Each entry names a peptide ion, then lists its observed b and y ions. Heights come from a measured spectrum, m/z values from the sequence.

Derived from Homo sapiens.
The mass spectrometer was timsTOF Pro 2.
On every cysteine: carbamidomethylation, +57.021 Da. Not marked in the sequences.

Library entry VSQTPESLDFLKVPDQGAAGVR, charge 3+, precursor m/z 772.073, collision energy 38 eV
950.002		100 y18 2+;
870.443		89 y9;
315.166		72 b3;
416.214		67 b4;
658.363		61 y7;
722.888		55 b13 2+;
836.954		49 y16 2+;
549.307		45 y11 2+;
435.725		39 y9 2+;
1064.555		37 y20 2+;
828.928		37 b15 2+;
530.305		36 y6;
1108.071		35 y21 2+;
1097.606		34 y11;
1000.526		34 y19 2+;
679.383		31 y13 2+;
513.267		28 b5;
793.438		28 y15 2+;
992.505		28 b19 2+;
729.341		27 b7;
969.511		27 y10;
773.390		24 y8;
842.425		24 b8;
736.896		23 y14 2+;
642.309		22 b6;
1210.690		21 y12;
1357.759		21 y13;
402.246		18 y4;
1217.605		15 b11;
901.476		14 y17 2+;
1472.786		13 y14;
1345.700		12 b12

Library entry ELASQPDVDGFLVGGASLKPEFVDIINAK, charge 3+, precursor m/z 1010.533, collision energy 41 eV
1251.168		100 y24 2+;
529.262		69 b5;
314.171		22 b3;
243.134		16 b2;
401.203		16 b4;
1145.620		14 y10;
1038.080		14 y20 2+;
1095.594		13 y21 2+;
829.959		11 y16 2+;
1358.713		9 y26 2+;
1315.197		8 y25 2+;
1145.128		8 y22 2+;
840.410		8 b8;
558.361		7 y5;
879.493		7 y17 2+;
1202.642		6 y23 2+;
936.035		6 y18 2+;
1009.570		4 y19 2+;
955.437		4 b9;
801.448		4 y15 2+;
332.193		4 y3;
1394.232		4 y27 2+;
737.419		3 y13 2+;
1012.458		3 b10;
772.938		3 y14 2+;
1179.105		3 b23 2+;
741.341		3 b7;
1442.242		3 b28 2+;
573.314		3 y10 2+;
445.277		3 y4;
1236.618		3 b24 2+;
693.903		3 y12 2+;
626.314		2 b6;
919.525		2 y8;
1159.527		2 b11;
1473.831		2 y13;
460.266		2 y8 2+;
1371.679		2 b13;
673.388		2 y6;
772.456		2 y7;
1056.036		2 b21 2+;
1273.715		2 y11;
1544.868		2 y14;
1272.611		1 b12;
1658.911		1 y16;
942.989		1 b19 2+;
1349.702		1 b26 2+;
1048.567		1 y9;
1293.160		1 b25 2+;
1386.799		1 y12;
1428.701		1 b14;
1406.724		1 b27 2+;
637.361		1 y11 2+;
1129.571		1 b22 2+

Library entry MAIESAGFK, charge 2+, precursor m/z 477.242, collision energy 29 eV
751.398		100 y7;
509.272		92 y5;
351.203		88 y3;
822.436		85 y8;
638.314		67 y6;
422.240		61 y4

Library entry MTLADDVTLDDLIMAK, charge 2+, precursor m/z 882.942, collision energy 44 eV
1019.544		100 y9;
918.496		47 y8;
575.359		37 y5;
1348.667		33 y12;
805.412		28 y7;
1118.613		28 y10;
233.095		27 b2;
1233.640		26 y11;
647.271		23 b6;
417.217		23 b4;
1190.525		22 b11;
218.150		21 y2;
346.180		20 b3;
960.471		20 b9;
349.190		17 y3;
1419.704		17 y13;
532.244		15 b5;
462.274		15 y4;
1303.609		13 b12;
1633.835		12 y15;
1532.788		11 y14;
690.385		11 y6;
847.387		9 b8;
746.339		7 b7;
1075.498		5 b10

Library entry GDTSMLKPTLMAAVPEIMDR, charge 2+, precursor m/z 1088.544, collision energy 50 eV
859.434		100 y7;
1443.733		100 y13;
1044.539		86 b10;
760.366		79 y6;
421.186		76 y3;
1346.681		70 y12;
605.260		68 b6;
492.176		67 b5;
1175.580		67 b11;
1132.549		57 y10;
930.471		56 y8;
733.355		47 b7;
1416.723		45 b14;
931.455		24 b9

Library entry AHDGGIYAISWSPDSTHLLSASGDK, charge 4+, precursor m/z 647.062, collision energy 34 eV
785.358		100 b8;
707.844		75 y14 2+;
714.321		66 b7;
664.328		58 y13 2+;
800.884		52 y15 2+;
551.257		38 b6;
844.400		38 y16 2+;
677.346		36 y7;
678.323		26 b13 2+;
438.173		26 b5;
381.152		25 b4;
357.664		23 b7 2+;
393.182		22 b8 2+;
615.802		21 y12 2+;
564.262		21 y6;
900.942		20 y17 2+;
493.241		19 b10 2+;
898.442		19 b9;
464.248		18 y9 2+;
735.836		18 b14 2+;
927.489		18 y9;
262.140		17 y2;
985.474		17 b10;
319.161		15 y3;
558.288		13 y11 2+;
936.460		13 y18 2+;
1115.569		13 y11;
1028.537		11 y10;
406.193		11 y4;
1327.649		10 y13;
324.130		10 b3;
1414.681		10 y14;
790.430		10 y8;
1355.638		10 b13;
898.405		8 b17 2+;
477.230		6 y5;
1230.596		4 y12

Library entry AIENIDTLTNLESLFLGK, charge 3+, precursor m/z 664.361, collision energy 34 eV
1121.620		100 y10;
664.403		98 y6;
561.314		97 y10 2+;
793.445		91 y7;
204.134		90 y2;
314.171		90 b3;
317.218		82 y3;
656.325		82 b6;
906.529		77 y8;
577.371		76 y5;
971.504		76 b9;
428.214		75 b4;
1450.779		70 y13;
870.457		67 b8;
541.298		66 b5;
464.287		64 y4;
1020.572		57 y9;
757.373		50 b7;
1085.547		45 b10;
839.457		34 y15 2+;
1414.706		9 b13

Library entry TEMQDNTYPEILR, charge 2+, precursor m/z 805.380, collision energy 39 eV
627.382		100 y5;
790.446		50 y6;
288.203		27 y2;
231.098		25 b2;
1120.563		21 y9;
362.138		21 b3;
719.266		21 b6;
605.224		20 b5;
891.493		20 y7;
1248.622		19 y10;
490.197		18 b4;
1209.473		16 b10;
530.330		15 y4;
820.314		12 b7;
1005.536		11 y8;
401.287		10 y3;
1379.662		5 y11

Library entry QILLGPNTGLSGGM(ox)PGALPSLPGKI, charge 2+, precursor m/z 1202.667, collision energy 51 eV
355.234		100 b3;
1049.635		96 y11;
527.355		53 y5;
711.440		47 y7;
1397.746		9 y15

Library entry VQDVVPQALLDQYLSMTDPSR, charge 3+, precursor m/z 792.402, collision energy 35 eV
766.409		100 b7;
397.179		91 y7 2+;
793.351		83 y7;
343.161		72 b3;
837.446		59 b8;
1312.584		57 y11;
906.435		52 y8;
917.954		50 y16 2+;
706.319		46 y6;
638.351		45 b6;
442.230		41 b4;
950.531		40 b9;
541.298		36 b5

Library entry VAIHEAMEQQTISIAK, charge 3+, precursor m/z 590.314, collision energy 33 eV
621.336		100 b6;
632.398		96 y6;
418.266		90 y4;
752.376		65 b7;
316.703		56 y6 2+;
550.298		52 b5;
569.271		51 b10 2+;
284.197		46 b3;
505.242		46 b9 2+;
531.350		37 y5;
835.433		37 y15 2+;
619.795		36 b11 2+;
888.515		36 y8;
881.419		31 b8;
1017.557		29 y9;
441.213		27 b8 2+;
743.372		26 y13 2+;
376.692		22 b7 2+;
760.456		22 y7;
1009.477		21 b9;
1137.536		20 b10;
776.395		20 b14 2+;
421.256		17 b4

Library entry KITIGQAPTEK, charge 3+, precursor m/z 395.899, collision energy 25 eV
474.256		100 y4;
641.398		92 b6;
545.293		85 y5;
456.318		67 b4;
513.340		66 b5;
673.352		62 y6;
343.234		47 b3;
377.203		34 y3;
730.373		34 y7;
843.457		21 y8